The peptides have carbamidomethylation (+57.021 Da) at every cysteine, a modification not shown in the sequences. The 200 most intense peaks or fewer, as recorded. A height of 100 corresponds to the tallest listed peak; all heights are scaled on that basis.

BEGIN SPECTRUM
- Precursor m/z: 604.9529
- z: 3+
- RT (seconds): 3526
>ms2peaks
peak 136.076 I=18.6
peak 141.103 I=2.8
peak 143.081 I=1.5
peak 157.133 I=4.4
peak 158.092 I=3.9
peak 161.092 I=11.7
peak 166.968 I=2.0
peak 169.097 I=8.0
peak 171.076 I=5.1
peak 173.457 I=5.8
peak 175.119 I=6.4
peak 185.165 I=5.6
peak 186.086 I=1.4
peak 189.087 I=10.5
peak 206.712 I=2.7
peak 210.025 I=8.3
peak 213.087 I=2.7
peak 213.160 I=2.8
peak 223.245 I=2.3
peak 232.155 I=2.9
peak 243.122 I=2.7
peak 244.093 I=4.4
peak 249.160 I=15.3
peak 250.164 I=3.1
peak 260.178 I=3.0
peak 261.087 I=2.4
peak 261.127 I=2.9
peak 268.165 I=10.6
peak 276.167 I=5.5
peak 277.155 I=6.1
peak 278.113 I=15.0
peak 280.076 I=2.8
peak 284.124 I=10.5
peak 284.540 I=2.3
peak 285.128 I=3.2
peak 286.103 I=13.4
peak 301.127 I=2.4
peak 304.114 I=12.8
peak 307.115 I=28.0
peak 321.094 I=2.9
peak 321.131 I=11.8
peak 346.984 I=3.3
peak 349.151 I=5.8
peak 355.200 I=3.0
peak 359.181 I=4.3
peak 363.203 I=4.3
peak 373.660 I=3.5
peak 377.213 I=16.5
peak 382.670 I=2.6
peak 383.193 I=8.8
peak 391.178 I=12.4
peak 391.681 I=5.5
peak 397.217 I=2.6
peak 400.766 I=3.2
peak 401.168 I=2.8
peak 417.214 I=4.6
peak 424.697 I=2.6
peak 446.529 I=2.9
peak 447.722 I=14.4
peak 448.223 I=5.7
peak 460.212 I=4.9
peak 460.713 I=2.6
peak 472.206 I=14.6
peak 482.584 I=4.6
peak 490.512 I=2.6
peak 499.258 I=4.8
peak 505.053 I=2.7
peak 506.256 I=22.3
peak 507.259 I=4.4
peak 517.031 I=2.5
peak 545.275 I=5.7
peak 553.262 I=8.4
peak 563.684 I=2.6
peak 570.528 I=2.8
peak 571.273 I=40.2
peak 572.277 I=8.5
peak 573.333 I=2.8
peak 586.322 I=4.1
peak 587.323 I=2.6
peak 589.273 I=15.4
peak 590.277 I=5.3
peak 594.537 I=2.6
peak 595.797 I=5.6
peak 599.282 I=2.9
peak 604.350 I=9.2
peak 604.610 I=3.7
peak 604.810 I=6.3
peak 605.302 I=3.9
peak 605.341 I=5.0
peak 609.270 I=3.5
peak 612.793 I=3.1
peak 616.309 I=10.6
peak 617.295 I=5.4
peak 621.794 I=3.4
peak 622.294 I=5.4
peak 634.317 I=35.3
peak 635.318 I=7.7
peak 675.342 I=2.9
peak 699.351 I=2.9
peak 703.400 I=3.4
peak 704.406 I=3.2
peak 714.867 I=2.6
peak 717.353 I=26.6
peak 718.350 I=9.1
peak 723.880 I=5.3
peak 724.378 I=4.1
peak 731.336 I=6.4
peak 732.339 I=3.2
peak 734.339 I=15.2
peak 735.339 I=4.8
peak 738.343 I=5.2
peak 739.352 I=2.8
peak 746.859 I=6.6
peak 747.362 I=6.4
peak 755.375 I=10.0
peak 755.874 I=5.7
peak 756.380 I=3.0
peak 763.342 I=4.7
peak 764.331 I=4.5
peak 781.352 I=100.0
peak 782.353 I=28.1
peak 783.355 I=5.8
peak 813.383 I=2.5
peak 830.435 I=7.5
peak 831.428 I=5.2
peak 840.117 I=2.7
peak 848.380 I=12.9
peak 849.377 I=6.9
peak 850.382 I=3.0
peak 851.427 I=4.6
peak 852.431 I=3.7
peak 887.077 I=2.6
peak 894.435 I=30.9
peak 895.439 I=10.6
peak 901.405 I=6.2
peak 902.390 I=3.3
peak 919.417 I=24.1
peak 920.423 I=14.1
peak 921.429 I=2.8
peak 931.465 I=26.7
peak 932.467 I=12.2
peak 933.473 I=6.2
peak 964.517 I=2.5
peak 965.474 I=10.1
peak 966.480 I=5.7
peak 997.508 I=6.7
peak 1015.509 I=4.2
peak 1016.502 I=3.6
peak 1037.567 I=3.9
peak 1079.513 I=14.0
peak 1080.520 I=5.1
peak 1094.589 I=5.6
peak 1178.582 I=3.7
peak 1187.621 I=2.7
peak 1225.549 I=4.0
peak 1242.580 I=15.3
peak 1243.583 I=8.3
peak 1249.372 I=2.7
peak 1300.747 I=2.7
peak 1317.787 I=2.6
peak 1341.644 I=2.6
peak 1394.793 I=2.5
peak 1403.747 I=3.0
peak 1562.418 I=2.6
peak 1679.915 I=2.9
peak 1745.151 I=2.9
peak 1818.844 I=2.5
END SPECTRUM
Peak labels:
175.119,y(1)
276.167,y(2)
377.213,y(3)
506.256,y(4)
634.317,y(5)
781.352,y(6)
391.178,y(6)^2+
894.435,y(7)
447.722,y(7)^2+
965.474,y(8)
1079.513,y(9)
1242.580,y(10)
621.794,y(10)^2+
1341.644,y(11)
755.375,y(13)^2+
189.087,b(2)
304.114,b(3)
401.168,b(4)
472.206,b(5)
571.273,b(6)
734.339,b(7)
848.380,b(8)
919.417,b(9)
158.092,y(1)-NH3
616.309,y(5)-H2O
617.295,y(5)-NH3
717.353,y(6)-CH4SO
763.342,y(6)-H2O
764.331,y(6)-NH3
359.181,y(6)-CH4SO^2+
382.670,y(6)-NH3^2+
830.435,y(7)-CH4SO
1178.582,y(10)-CH4SO
1225.549,y(10)-NH3
612.793,y(10)-H2O^2+
746.859,y(13)-NH3^2+
171.076,b(2)-H2O
286.103,b(3)-H2O
553.262,b(6)-H2O
901.405,b(9)-H2O
902.390,b(9)-NH3
161.092,a(2)
599.282,prec-NH3^3+
141.103,int(PA-CO)
169.097,int(PA)
186.086,int(NA)
213.087,int(DP)
261.127,int(IM(ox))
268.165,int(PAV)
278.113,int(YN)
284.124,int(DPA)
349.151,int(YNA)
383.193,int(DPAV)
448.223,int(AVYN)
545.275,int(PAVYN)
136.076,immonium Y
285.128,int(DPA) 13C
391.681,y(6)^2+ 13C
507.259,y(4) 13C
572.277,b(6) 13C
635.318,y(5) 13C
718.350,y(6)-CH4SO 13C
735.339,b(7) 13C
747.362,y(13)-NH3^2+ 13C
755.874,y(13)^2+ 13C
756.380,y(13)^2+ 13C2
782.353,y(6) 13C
783.355,y(6) 13C2
849.377,b(8) 13C
850.382,b(8) 13C2
895.439,y(7) 13C
920.423,b(9) 13C
921.429,b(9) 13C2
966.480,y(8) 13C
1080.520,y(9) 13C
1243.583,y(10) 13C
Rank 1: TSDPAVYNAIM(ox)QETTR
Estimated probability: 0.99
Monoisotopic mass: 1811.8360 Da | Backbone bonds with an ion: 14 of 15 | Protein match: Serine hydroxymethyltransferase (glyA, Q3ZZG3) | Protein's organism: Dehalococcoides mccartyi | Order not shown by the fragments: T1-S2

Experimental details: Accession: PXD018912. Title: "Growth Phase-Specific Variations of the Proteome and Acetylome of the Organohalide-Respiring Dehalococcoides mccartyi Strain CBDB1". The sample under study is from Dehalococcoides mccartyi CBDB1. Sample conditions: strain: CBDB1; material: cells; medium: carbonate-buffered synthetic medium with acetate, hydrogen and 1,2,3-trichlorobenzene. Digested with trypsin.